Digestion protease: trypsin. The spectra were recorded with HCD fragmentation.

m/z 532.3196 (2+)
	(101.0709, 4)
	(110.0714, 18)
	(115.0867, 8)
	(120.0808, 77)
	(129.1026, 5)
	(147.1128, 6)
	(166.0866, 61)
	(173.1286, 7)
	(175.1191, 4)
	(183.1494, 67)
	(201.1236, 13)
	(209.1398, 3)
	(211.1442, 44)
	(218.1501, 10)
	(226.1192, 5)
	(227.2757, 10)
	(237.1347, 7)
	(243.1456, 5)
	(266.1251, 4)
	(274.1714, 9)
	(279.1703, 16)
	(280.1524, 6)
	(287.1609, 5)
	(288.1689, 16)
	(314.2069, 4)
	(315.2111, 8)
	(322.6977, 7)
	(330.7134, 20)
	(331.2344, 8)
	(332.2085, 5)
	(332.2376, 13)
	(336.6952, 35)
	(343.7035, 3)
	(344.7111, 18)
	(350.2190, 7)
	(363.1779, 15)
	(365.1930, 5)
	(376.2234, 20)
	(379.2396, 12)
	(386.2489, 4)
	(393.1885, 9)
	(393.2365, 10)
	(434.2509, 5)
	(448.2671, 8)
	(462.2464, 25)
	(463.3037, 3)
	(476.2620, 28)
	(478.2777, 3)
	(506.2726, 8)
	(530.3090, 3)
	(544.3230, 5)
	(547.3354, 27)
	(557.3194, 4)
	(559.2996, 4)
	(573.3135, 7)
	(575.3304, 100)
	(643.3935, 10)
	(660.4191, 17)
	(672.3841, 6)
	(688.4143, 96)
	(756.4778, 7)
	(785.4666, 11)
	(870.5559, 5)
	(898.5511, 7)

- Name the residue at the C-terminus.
  Phenylalanine, i.e. F.

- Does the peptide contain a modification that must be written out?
  No, none to report.

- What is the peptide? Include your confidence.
  LPQHVLPLF
Match confidence: near certain
Could also be: n/a

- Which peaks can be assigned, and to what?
  * 575.3304 = b(5)
* 688.4143 = b(6)
* 120.0808 = Imm-F
* 183.1494 = a(2)
* 166.0866 = y(1)
* 211.1442 = b(2)
* 476.2620 = b(4)
* 547.3354 = a(5)
* 462.2464 = int. PQHV
* 376.2234 = y(3)
* 110.0714 = Imm-H
* 344.7111 = b(6)++
* 660.4191 = a(6)
* 279.1703 = y(2)
* 288.1689 = b(5)++
* 363.1779 = int. PQH
* 785.4666 = b(7)
* 393.2365 = b(7)++
* 448.2671 = a(4)
* 350.2190 = int. HVL
* 237.1347 = int. HV
* 898.5511 = b(8)
* 672.3841 = int. PQHVLP
* 365.1930 = int. QHV
* 870.5559 = a(8)
* 226.1192 = int. PQ
* 557.3194 = b(5)-H2O
* 266.1251 = int. QH
* 101.0709 = Imm-Q
* 478.2777 = int. QHVL
* 209.1398 = int. HV-CO

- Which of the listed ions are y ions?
  y1, y2 and y3.

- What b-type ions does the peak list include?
  b2, b4, b5, b6, b7 and b8.

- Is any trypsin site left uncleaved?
  No, none.